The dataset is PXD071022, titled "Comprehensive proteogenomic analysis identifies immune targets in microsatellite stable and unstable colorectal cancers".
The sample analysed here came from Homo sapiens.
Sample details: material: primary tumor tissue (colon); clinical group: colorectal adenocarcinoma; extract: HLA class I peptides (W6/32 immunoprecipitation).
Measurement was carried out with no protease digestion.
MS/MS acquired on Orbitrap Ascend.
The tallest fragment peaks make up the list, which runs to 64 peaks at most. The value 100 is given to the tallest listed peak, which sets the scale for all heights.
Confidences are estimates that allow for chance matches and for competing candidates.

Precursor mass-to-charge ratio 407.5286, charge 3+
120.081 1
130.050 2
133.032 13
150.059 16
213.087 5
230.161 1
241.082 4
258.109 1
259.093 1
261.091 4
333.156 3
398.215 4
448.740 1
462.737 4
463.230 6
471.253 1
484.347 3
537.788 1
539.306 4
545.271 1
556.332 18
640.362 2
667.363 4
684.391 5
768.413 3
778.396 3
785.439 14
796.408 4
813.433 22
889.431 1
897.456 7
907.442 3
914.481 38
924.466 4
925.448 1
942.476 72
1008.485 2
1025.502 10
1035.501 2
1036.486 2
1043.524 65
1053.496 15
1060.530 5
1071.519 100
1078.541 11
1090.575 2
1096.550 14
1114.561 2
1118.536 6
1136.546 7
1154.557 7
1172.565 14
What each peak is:
* 150.059 = y1 +M
* 556.332 = b4
* 684.391 = b5 +Q
* 813.433 = b6 +E
* 942.476 = b7 +E
* 1071.519 = b8 +E
* 261.091 = y2-H2O
* 539.306 = b4-NH3
* 667.363 = b5-NH3
* 796.408 = b6-NH3
* 398.215 = b6-H2O++
* 924.466 = b7-H2O
* 925.448 = b7-NH3
* 462.737 = b7-H2O++
* 463.230 = b7-NH3++
* 785.439 = a6
* 914.481 = a7
* 1043.524 = a8
* 241.082 = int EE-H2O
* 258.109 = int QE
* 259.093 = int EE
Leading candidate: RKRDQEEEM
Probability: 0.99
Modifications: none
Calculated monoisotopic mass: 1219.5615 Da
Matched intensity: 72%
Cleavages seen: 5 of 8
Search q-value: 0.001
Protein: RNA polymerase II-associated factor 1 homolog (PAF1, Q8N7H5)
Residues: 271-279
Species: Homo sapiens
Observed mass: 1219.564 Da
Stretches of unproven order: R1-D4